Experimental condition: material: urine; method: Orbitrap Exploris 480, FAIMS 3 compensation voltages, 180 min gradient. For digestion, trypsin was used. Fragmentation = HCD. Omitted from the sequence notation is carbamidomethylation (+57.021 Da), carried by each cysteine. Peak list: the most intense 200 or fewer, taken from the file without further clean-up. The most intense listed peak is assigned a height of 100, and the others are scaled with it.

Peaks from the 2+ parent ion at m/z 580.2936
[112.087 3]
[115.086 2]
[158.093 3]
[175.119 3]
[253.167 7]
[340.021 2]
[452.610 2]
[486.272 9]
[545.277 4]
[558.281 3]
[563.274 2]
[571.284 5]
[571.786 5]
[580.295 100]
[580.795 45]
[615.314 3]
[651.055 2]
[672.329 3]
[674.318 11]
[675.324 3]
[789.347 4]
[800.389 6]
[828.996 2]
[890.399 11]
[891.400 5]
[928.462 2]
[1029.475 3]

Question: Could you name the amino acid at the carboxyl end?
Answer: The residue is arginine (R).

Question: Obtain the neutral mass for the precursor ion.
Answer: 1158.573 Da, where the mass equals 2 times (m/z − 1.00728).

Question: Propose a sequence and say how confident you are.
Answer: LRTDEGQQGR (99%)

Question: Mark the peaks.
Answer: [(175.119, "y(1)"), (545.277, "y(5)"), (674.318, "y(6)"), (789.347, "y(7)"), (890.399, "y(8)"), (486.272, "b(4)"), (615.314, "b(5)"), (672.329, "b(6)"), (800.389, "b(7)"), (928.462, "b(8)"), (158.093, "y(1)-NH3"), (1029.475, "y(9)-NH3"), (253.167, "b(2)-NH3"), (571.284, "precursor-H2O(2+)"), (571.786, "precursor-NH3(2+)"), (580.295, "precursor(2+)"), (112.087, "imm(R-NH3)"), (580.795, "precursor(2+) isotope"), (675.324, "y(6) isotope"), (891.400, "y(8) isotope")]

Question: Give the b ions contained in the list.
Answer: b4, b5, b6, b7 and b8.

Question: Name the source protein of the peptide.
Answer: Cubilin (CUBN, O60494), residues 1259 to 1268.

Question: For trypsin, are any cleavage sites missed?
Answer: The sequence shows 1: after R2.